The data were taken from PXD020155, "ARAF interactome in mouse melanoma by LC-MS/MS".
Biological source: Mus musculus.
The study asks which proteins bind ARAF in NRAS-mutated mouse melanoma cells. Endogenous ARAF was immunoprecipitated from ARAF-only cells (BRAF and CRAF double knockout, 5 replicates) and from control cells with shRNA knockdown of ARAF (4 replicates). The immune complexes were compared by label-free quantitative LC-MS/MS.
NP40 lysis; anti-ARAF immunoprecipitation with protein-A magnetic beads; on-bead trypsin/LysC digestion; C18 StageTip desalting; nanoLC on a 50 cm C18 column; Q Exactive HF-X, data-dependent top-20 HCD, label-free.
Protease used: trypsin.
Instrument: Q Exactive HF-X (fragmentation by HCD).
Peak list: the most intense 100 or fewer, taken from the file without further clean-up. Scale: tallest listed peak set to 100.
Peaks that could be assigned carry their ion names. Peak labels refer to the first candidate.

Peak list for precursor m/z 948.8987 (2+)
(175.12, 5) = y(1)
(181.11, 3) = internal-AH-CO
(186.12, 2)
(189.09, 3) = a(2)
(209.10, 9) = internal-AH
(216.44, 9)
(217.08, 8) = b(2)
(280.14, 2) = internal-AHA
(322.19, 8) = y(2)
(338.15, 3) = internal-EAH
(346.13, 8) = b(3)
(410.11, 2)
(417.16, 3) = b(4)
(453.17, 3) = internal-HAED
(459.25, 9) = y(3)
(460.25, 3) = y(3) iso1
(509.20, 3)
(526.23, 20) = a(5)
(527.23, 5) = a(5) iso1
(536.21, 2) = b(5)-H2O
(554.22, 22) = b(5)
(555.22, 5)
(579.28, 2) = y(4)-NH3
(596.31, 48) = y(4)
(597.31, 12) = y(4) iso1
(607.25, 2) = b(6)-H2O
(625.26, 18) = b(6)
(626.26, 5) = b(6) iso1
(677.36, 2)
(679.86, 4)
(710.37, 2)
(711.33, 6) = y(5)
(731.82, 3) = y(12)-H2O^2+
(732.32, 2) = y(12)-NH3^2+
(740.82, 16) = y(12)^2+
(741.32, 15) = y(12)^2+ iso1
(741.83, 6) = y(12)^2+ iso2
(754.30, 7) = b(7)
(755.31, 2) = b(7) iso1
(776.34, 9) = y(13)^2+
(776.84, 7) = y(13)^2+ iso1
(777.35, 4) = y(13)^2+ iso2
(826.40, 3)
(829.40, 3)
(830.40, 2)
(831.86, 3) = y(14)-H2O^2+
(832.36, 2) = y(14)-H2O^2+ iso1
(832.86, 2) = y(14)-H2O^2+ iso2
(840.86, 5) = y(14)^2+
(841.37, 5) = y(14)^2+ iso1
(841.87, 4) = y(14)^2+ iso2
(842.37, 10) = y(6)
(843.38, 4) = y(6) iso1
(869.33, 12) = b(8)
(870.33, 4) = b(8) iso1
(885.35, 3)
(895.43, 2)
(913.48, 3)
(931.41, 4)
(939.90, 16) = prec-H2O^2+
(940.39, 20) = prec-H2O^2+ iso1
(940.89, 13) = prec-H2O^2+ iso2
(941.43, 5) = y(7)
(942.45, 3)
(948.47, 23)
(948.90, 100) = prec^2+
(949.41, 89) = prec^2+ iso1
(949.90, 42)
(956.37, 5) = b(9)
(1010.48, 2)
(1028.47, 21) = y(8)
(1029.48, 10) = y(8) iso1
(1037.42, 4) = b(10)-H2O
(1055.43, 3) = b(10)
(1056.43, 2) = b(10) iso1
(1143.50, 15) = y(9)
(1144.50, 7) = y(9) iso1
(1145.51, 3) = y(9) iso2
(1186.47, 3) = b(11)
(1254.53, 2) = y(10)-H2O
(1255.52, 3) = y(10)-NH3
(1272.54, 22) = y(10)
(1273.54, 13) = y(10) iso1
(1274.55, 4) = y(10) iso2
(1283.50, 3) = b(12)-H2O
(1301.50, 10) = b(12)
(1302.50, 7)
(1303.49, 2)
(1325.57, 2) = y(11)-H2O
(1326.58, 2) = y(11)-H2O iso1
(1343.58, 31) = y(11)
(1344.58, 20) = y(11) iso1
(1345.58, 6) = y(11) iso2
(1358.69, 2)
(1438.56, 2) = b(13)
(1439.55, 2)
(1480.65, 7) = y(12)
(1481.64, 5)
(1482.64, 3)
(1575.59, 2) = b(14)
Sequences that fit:
1. SEEAHAEDSVMDHHFR [0.99]
Modifications: none | Precursor error: -1.5 ppm | Intensity explained: 85% | Bonds covered: 14 of 15 | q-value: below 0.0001 | Taxon: Mus musculus | Residues whose order the peaks leave open: S1-E2